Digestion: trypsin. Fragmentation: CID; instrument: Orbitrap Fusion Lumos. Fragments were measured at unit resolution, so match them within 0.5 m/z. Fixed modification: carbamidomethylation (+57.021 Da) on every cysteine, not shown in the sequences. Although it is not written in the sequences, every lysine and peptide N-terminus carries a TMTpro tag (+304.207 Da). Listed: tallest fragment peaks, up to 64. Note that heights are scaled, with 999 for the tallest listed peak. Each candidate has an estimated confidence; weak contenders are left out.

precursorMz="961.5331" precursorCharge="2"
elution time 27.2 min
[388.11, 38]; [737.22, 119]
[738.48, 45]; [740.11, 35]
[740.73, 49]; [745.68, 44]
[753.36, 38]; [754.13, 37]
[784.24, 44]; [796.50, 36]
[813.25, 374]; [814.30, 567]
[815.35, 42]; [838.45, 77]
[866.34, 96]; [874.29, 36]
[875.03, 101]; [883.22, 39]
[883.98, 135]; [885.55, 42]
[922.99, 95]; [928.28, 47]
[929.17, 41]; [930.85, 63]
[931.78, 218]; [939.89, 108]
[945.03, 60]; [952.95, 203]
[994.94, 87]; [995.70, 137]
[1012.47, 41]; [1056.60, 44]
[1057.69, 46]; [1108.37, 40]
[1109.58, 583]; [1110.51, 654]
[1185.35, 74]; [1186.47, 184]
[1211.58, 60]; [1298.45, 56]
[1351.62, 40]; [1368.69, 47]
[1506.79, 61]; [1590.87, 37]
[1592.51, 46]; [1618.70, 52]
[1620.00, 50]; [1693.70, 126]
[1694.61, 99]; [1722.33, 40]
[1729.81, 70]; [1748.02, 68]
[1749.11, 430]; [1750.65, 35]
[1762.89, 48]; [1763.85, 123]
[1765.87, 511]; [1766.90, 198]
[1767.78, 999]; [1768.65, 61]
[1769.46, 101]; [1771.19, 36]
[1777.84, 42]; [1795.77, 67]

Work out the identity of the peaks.
737.22 -> b1; 813.25 -> y7; 838.45 -> a2; 866.34 -> b2; 928.28 -> y8; 1109.58 -> b4; 1185.35 -> y10; 1351.62 -> b7-17; 1368.69 -> b7; 1618.70 -> b9; 1729.81 -> b10-18; 1748.02 -> b10

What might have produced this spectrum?
KEQDTSAHLER
How sure: 99%

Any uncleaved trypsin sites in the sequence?
The count is 1, after K1.